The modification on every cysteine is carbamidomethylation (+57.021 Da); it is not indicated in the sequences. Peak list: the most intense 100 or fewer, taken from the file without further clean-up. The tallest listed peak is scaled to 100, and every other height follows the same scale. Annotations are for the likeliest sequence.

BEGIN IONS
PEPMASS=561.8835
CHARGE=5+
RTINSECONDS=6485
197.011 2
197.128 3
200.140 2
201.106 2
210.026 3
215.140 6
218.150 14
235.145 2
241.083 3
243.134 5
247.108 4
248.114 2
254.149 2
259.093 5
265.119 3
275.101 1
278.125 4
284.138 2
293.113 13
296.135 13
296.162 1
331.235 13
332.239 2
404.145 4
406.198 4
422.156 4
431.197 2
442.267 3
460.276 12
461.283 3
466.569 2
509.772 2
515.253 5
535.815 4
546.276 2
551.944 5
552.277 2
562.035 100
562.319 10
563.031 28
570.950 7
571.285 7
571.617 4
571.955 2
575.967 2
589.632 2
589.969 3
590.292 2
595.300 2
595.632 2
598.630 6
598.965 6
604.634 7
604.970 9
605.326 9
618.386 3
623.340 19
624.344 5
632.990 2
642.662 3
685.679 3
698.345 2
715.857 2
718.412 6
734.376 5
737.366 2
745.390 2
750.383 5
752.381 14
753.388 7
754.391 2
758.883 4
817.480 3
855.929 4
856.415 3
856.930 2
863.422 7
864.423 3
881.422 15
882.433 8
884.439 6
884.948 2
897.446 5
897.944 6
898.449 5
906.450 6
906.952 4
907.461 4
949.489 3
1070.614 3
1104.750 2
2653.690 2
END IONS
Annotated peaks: [(218.150, "y2"), (331.235, "y3"), (460.276, "y4"), (623.340, "y5"), (752.381, "y6"), (881.422, "y7"), (296.135, "b3"), (698.345, "b12^2+"), (855.929, "b15^2+"), (570.950, "b15^3+"), (906.450, "b16^2+"), (604.634, "b16^3+"), (863.422, "b22^3+"), (200.140, "y2-18"), (442.267, "y4-18"), (605.326, "y5-18"), (734.376, "y6-18"), (278.125, "b3-18"), (897.446, "b16-18^2+"), (197.128, "int. TI-18"), (215.140, "int. TI"), (241.083, "int. EE-18"), (243.134, "int. IE"), (259.093, "int. EE"), (265.119, "int. EY-28"), (275.101, "int. EY-18"), (293.113, "int. EY"), (296.162, "int. PPT"), (404.145, "int. EEY-18"), (406.198, "int. YEL"), (422.156, "int. EEY"), (332.239, "y3 iso1"), (461.283, "y4 iso1"), (571.285, "b15^3+ iso1"), (571.617, "b15^3+ iso2"), (571.955, "b15^3+ iso3"), (604.970, "b16^3+ iso1"), (624.344, "y5 iso1"), (753.388, "y6 iso1"), (754.391, "y6 iso2"), (882.433, "y7 iso1"), (897.944, "b16-18^2+ iso1"), (898.449, "b16-18^2+ iso2"), (906.952, "b16^2+ iso1"), (907.461, "b16^2+ iso2")]
Call: SAHYVRPPTDRDFPATIEEYELAK (probable, 90%)
Modifications: none | Theoretical neutral mass: 2804.3770 Da | Precursor mass error: +1.5 ppm | Cleavages seen: 10 of 23 | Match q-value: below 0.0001 | Source protein: Large ribosomal subunit protein uL15/eL18 domain-containing protein (LtaPh_1600200, A0A640KE63) | Position in protein: 367-390 | Species: Leishmania tarentolae | Precursor neutral mass: 2804.381 Da

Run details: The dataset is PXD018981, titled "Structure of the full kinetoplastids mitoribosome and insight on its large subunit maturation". Species listed for the study: Leishmania tarentolae and Trypanosoma cruzi cruzi. Digest: trypsin. Note that the instrument was Q Exactive.